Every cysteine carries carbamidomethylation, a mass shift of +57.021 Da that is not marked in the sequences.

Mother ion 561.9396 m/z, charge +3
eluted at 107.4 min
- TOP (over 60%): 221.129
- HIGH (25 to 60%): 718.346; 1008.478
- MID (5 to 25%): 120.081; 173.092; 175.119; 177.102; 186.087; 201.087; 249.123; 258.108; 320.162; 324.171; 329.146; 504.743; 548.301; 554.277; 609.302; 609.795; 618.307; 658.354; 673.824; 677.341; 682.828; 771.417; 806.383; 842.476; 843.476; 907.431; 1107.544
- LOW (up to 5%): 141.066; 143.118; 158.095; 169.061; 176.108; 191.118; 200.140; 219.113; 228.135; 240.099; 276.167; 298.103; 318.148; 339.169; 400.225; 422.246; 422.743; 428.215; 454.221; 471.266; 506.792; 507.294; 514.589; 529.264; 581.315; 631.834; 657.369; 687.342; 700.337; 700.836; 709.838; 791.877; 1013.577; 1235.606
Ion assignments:
mz,ion
175.119,y(1) +R
548.301,y(4) +MNK
677.341,y(5) +E
806.383,y(6) +E
907.431,y(7) +T
454.221,y(7)^2
1008.478,y(8) +T
504.743,y(8)^2
1107.544,y(9) +V
554.277,y(9)^2
1235.606,y(10) +Q
618.307,y(10)^2
682.828,y(11)^2 +E
718.346,y(12)^2 +A
791.877,y(13)^2 +F
249.123,b(2) +TF
320.162,b(3) +A
158.095,y(1)-NH3
609.302,y(10)-H2O^2
609.795,y(10)-NH3^2
673.824,y(11)-H2O^2
709.838,y(12)-NH3^2
221.129,a(2)
173.092,internal-AE-CO
191.118,internal-FA-CO
200.140,internal-QV-CO
201.087,internal-AE
219.113,internal-FA
228.135,internal-QV
240.099,internal-EQ-H2O
258.108,internal-EQ
329.146,internal-AEQ
428.215,internal-AEQV
120.081,immonium F
Candidates:
* TFAEQVTTEEMNKR 0.99
Chemical formula: C70H114N20O26S; Precursor mass error: +2.1 ppm; Intensity explained: 76%; Backbone bonds with an ion: 11 of 13; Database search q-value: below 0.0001

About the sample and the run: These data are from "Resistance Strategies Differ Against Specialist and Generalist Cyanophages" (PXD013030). Sample details: organism: Synechococcus; treatment: cyanophage infection. Digestion of the proteins employed trypsin. Instrument and fragmentation method: Q Exactive, HCD.